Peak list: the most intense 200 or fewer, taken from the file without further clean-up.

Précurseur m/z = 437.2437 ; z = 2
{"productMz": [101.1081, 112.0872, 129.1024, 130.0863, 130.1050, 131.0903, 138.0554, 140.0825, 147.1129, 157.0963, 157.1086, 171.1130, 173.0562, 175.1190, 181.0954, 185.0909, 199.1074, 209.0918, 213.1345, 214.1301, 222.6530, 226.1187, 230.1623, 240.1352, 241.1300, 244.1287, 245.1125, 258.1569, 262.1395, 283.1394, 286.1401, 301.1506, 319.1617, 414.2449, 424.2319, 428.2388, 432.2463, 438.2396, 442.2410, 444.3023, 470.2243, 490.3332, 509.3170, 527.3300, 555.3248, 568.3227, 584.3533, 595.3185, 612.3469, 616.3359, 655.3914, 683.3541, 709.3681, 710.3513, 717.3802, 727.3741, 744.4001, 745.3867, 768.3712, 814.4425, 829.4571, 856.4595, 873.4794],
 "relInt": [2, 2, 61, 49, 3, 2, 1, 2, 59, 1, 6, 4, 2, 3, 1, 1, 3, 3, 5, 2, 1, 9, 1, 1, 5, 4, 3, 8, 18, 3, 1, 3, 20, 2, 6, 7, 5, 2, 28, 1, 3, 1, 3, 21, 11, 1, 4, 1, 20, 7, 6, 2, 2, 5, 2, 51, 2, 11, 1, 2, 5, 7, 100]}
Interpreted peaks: 147.1129 [y1]; 262.1395 [y2]; 319.1617 [y3]; 432.2463 [y4]; 616.3359 [y6]; 717.3802 [y7]; 258.1569 [b2]; 442.2410 [b4]; 555.3248 [b5]; 612.3469 [b6]; 727.3741 [b7]; 129.1024 [y1-H2O]; 130.0863 [y1-NH3]; 244.1287 [y2-H2O]; 245.1125 [y2-NH3]; 301.1506 [y3-H2O]; 241.1300 [b2-NH3]; 424.2319 [b4-H2O]; 595.3185 [b6-NH3]; 709.3681 [b7-H2O]; 710.3513 [b7-NH3]; 230.1623 [a2]; 414.2449 [a4]; 527.3300 [a5]; 584.3533 [a6]; 428.2388 [precursor-H2O 2+]; 873.4794 [precursor]; 157.0963 [int(PS-CO)]; 171.1130 [int(LG)]; 173.0562 [int(GD)]; 181.0954 [int(TP-H2O)]; 185.0909 [int(PS)]; 199.1074 [int(TP)]; 286.1401 [int(TPS)]; 470.2243 [int(PSLGD)]; 101.1081 [immonium K]; 112.0872 [immonium R-NH3]; 130.1050 [y1-H2O 13C]; 131.0903 [y1-NH3 13C]
Best hit: RTPSLGDK
Chance of being right: 0.99
Runners-up: -
Modified residues: none
Elemental formula: C36H64N12O13
Monoisotopic mass: 872.4716 Da
Explained intensity: 87%
Protein match: Ribose import ATP-binding protein RbsA (rbsA, P36947)
Order not fixed by the main ion series: P3-S4

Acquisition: The sample comes from Bacillus subtilis subsp. subtilis str. 168. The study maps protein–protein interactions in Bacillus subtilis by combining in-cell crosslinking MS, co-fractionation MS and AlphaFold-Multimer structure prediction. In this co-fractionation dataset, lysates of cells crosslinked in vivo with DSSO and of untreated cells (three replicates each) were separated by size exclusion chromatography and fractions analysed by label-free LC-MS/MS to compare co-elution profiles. Sample details: strain: 168. Proteins were cut into peptides with trypsin. MS/MS acquired on Q Exactive.